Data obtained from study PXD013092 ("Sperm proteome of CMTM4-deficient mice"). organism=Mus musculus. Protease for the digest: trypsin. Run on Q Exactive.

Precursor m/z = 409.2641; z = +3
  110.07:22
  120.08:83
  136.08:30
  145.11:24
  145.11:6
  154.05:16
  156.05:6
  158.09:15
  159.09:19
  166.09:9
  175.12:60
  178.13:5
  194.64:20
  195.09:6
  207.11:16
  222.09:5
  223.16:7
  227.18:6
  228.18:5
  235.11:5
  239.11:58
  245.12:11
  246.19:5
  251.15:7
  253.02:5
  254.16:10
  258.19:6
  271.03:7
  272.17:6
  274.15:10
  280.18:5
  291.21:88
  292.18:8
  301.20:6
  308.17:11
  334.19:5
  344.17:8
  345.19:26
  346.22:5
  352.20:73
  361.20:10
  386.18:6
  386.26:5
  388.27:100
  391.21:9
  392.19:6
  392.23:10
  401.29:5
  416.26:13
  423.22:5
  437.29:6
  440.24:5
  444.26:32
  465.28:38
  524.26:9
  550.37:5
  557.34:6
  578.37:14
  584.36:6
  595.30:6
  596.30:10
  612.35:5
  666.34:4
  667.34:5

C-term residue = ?
Lysine (K).

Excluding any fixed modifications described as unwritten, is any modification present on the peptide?
Yes, it bears an iTRAQ 4-plex tag on K9.

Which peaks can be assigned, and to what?
y(1) +K(itraq4) 291.21, y(2) +P 388.27, y(2)++ 194.64, b(2) +TH 239.11, b(3) +I 352.20, b(4) +L 465.28, b(5) +L 578.37, b(3)-H2O 334.19, a(4) 437.29, a(5) 550.37, int HI-CO 223.16, int IL 227.18, int HI 251.15, imm. H 110.07, imm. F 120.08, cleaved tag 145.11

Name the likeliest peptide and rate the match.
THILLFLPK(itraq4) (confidence 0.99)

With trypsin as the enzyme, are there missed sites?
Missed sites: 0.

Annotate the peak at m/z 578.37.
The signal at m/z 578.37 is annotated b(5): the first 5 residues (THILL), charge 1+.